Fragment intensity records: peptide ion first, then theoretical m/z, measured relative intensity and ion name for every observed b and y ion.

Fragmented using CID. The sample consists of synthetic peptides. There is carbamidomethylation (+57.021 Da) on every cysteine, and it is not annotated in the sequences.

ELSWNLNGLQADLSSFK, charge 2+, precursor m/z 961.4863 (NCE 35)
294.18 3 y2
330.17 1 b3
381.21 9 y3
448.23 1 y8²⁺
468.25 21 y4
516.25 1 b4
533.28 1 y10²⁺
581.33 17 y5
590.30 1 y11²⁺
630.29 4 b5
646.85 1 y12²⁺
696.36 29 y6
703.87 4 y13²⁺
743.37 8 b6
767.39 48 y7
796.91 25 y14²⁺
840.42 21 y15²⁺
857.42 6 b7
895.45 63 y8
914.44 3 b8
1008.54 18 y9
1027.52 8 b9
1065.56 76 y10
1155.58 7 b10
1179.60 100 y11
1226.62 6 b11
1292.68 38 y12
1341.64 6 b12
1406.73 39 y13
1454.73 6 b13
1541.76 3 b14
1592.81 4 y14
1628.79 1 b15
1679.84 2 y15
1775.86 2 b16
1792.92 1 y16

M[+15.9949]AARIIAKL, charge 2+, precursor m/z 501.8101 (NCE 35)
219.08 4 b2
260.20 15 y2
279.20 1 y5²⁺
280.15 1 b5²⁺
290.12 2 b3
331.23 10 y3
336.70 3 b6²⁺
357.26 1 y6²⁺
372.22 9 b7²⁺
392.77 1 y7²⁺
428.29 8 y8²⁺
436.26 34 b8²⁺
444.32 4 y4
446.22 22 b4
557.40 1 y5
559.30 9 b5
672.39 51 b6
713.50 1 y6
743.42 100 b7
784.54 6 y7
855.58 1 y8
871.52 10 b8

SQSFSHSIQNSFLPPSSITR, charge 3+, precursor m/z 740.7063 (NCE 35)
216.10 1 b2
276.17 1 y2
282.16 1 y5²⁺
303.13 1 b3
330.69 1 y6²⁺
337.65 1 b6²⁺
379.21 32 y7²⁺
381.16 1 b7²⁺
389.25 1 y3
435.76 6 y8²⁺
450.20 1 b4
476.28 1 y4
501.74 1 b9²⁺
509.29 1 y9²⁺
537.23 2 b5
552.81 1 y10²⁺
558.76 2 b10²⁺
563.31 3 y5
602.27 10 b11²⁺
609.83 2 y11²⁺
660.37 11 y6
673.86 3 y12²⁺
674.29 3 b6
675.81 34 b12²⁺
732.35 23 b13²⁺
757.42 100 y7
761.32 1 b7
773.91 2 y14²⁺
780.88 3 b14²⁺
829.40 1 b15²⁺
842.44 1 y15²⁺
870.50 23 y8
874.41 2 b8
885.96 1 y16²⁺
916.43 2 b17²⁺
959.49 1 y17²⁺
972.98 1 b18²⁺
1002.46 3 b9
1003.01 3 y18²⁺
1017.57 6 y9
1023.50 2 b19²⁺
1104.60 1 y10
1116.51 1 b10
1203.54 1 b11
1218.65 1 y11
1346.71 1 y12
1350.61 3 b12
1463.69 7 b13
1546.82 1 y14
1560.74 1 b14

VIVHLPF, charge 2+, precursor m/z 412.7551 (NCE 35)
166.09 2 y1
213.16 26 b2
225.15 1 b4²⁺
257.14 1 y4²⁺
263.14 19 y2
281.69 1 b5²⁺
306.68 1 y5²⁺
312.23 1 b3
330.22 10 b6²⁺
363.22 2 y6²⁺
376.22 7 y3
449.29 4 b4
513.28 4 y4
562.37 24 b5
612.35 100 y5
659.42 3 b6
725.43 7 y6

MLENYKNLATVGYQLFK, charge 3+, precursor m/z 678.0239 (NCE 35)
245.13 6 b2
268.17 1 y4²⁺
294.18 10 y2
374.17 4 b3
390.19 2 b6²⁺
407.27 5 y3
427.74 10 y7²⁺
447.21 2 b7²⁺
478.27 10 y8²⁺
488.22 5 b4
503.75 8 b8²⁺
535.32 6 y4
539.27 25 b9²⁺
570.33 3 y10²⁺
589.80 23 b10²⁺
639.33 31 b11²⁺
651.28 16 b5
667.84 16 b12²⁺
691.40 4 y12²⁺
698.39 26 y5
749.37 5 b13²⁺
755.41 100 y6
772.93 6 y13²⁺
779.38 6 b6
813.40 10 b14²⁺
854.48 22 y7
869.95 35 b15²⁺
893.42 8 b7
894.47 23 y15²⁺
943.48 20 b16²⁺
955.52 31 y8
1006.50 2 b8
1026.56 7 y9
1077.54 11 b9
1139.65 1 y10
1178.59 4 b10
1277.66 1 b11

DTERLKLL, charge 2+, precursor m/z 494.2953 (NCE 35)
217.08 2 b2
245.19 19 y2
251.62 1 b4²⁺
321.74 1 y5²⁺
346.12 1 b3
372.21 2 b6²⁺
373.28 5 y3
386.26 2 y6²⁺
428.75 100 b7²⁺
436.78 38 y7²⁺
486.36 24 y4
502.23 4 b4
615.31 9 b5
642.47 5 y5
743.40 60 b6
771.51 6 y6
856.49 4 b7
872.56 1 y7

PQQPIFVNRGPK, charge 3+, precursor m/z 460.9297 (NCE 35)
147.11 8 y1
151.10 1 y3²⁺
226.12 39 b2
229.15 5 y4²⁺
244.17 3 y2
286.17 7 y5²⁺
301.19 4 y3
335.70 14 y6²⁺
354.18 40 b3
409.24 25 y7²⁺
451.23 89 b4
457.29 1 y4
465.78 4 y8²⁺
514.31 100 y9²⁺
540.80 7 b9²⁺
564.31 22 b5
569.31 89 b10²⁺
571.33 24 y5
578.34 83 y10²⁺
617.84 15 b11²⁺
642.36 98 y11²⁺
670.40 20 y6
711.38 12 b6
810.45 1 b7
817.47 19 y7
930.55 2 y8
1027.60 4 y9
1137.62 1 b10

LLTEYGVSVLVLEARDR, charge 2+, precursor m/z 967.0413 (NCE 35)
290.15 5 y2
328.22 4 b3
446.25 7 y3
457.27 14 b4
486.29 5 y8²⁺
517.28 18 y4
579.34 8 y10²⁺
620.33 5 b5
646.33 18 y5
657.38 14 y12²⁺
677.35 12 b6
738.91 100 y13²⁺
759.41 28 y6
776.42 14 b7
803.43 22 y14²⁺
822.47 18 b15²⁺
853.96 41 y15²⁺
858.48 24 y7
863.45 12 b8
879.99 20 b16²⁺
910.50 33 y16²⁺
971.56 2 y8
1070.63 10 y9
1075.60 9 b10
1157.66 19 y10
1174.67 19 b11
1256.73 8 y11
1287.76 5 b12
1313.75 10 y12
1416.80 10 b13
1476.82 8 y13
1487.84 9 b14
1605.86 18 y14
1643.94 10 b15
1706.91 1 y15
1758.96 98 b16

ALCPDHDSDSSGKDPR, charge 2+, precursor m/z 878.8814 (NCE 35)
272.17 42 y2
345.16 2 b3
387.20 1 y3
431.21 1 y8²⁺
442.21 1 b4
515.29 1 y4
532.24 1 y10²⁺
549.71 1 b10²⁺
557.24 2 b5
572.32 1 y5
593.23 1 b11²⁺
600.77 1 y11²⁺
658.28 1 y12²⁺
659.35 1 y6
685.79 1 b13²⁺
694.30 2 b6
706.81 6 y13²⁺
746.38 10 y7
786.82 5 y14²⁺
791.83 1 b15²⁺
809.32 7 b7
843.36 1 y15²⁺
861.41 10 y8
896.36 1 b8
948.44 6 y9
1011.38 10 b9
1063.47 2 y10
1098.42 1 b10
1185.45 1 b11
1200.52 9 y11
1242.47 1 b12
1315.55 1 y12
1370.56 3 b13
1412.60 5 y13
1485.59 100 b14
1572.63 1 y14
1582.64 1 b15